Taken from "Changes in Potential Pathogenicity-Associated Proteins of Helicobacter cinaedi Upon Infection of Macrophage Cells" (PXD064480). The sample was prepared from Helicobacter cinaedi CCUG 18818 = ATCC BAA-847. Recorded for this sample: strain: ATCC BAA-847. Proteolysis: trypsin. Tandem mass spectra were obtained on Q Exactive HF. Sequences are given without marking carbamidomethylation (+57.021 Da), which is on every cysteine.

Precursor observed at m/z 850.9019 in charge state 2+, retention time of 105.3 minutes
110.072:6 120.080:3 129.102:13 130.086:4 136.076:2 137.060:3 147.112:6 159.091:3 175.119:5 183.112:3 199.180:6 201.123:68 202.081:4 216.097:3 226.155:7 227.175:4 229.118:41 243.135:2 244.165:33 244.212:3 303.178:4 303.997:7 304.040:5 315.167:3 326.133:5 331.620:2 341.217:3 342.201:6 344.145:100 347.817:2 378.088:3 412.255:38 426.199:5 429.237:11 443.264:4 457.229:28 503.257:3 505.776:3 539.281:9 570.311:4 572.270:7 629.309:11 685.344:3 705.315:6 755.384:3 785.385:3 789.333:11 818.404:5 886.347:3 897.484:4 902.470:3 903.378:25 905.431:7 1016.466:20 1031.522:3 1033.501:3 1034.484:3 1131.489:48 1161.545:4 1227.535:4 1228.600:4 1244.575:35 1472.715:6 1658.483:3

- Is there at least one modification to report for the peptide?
  The answer is no.

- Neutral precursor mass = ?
  Subtract 1.00728 from the m/z and multiply the result by 2: 1699.789 Da.

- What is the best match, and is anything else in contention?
  1) DIDIIDLNCGCPAPK: firm, 99%

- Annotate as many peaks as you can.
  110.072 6 none
120.080 3 none
129.102 13 y1-H2O
130.086 4 y1-NH3
136.076 2 none
137.060 3 none
147.112 6 y1
159.091 3 none
175.119 5 none
183.112 3 none
199.180 6 int(II-CO)
201.123 68 a2
202.081 4 none
216.097 3 none
226.155 7 y2-H2O
227.175 4 int(II)
229.118 41 b2
243.135 2 none
244.165 33 y2
244.212 3 none
303.178 4 none
303.997 7 none
304.040 5 none
315.167 3 none
326.133 5 b3-H2O
331.620 2 none
341.217 3 none
342.201 6 int(IDI)
344.145 100 b3
347.817 2 none
378.088 3 int(CGC)
412.255 38 y4
426.199 5 none
429.237 11 a4
443.264 4 none
457.229 28 b4
503.257 3 none
505.776 3 none
539.281 9 none
570.311 4 b5
572.270 7 none
629.309 11 y6
685.344 3 b6
705.315 6 none
755.384 3 none
785.385 3 none
789.333 11 y7
818.404 5 none
886.347 3 y8-NH3
897.484 4 none
902.470 3 none
903.378 25 y8
905.431 7 none
1016.466 20 y9
1031.522 3 none
1033.501 3 none
1034.484 3 none
1131.489 48 y10
1161.545 4 none
1227.535 4 y11-NH3
1228.600 4 none
1244.575 35 y11
1472.715 6 none
1658.483 3 none

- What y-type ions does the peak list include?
  y1, y2, y4, y6, y7, y8, y9, y10 and y11.

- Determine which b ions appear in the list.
  b2, b3, b4, b5 and b6.

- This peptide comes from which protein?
  tRNA-dihydrouridine synthase (HCCG_01831, A0ABN0BEE4), residues 87 to 101; the same sequence is also encoded elsewhere (other genes: 1).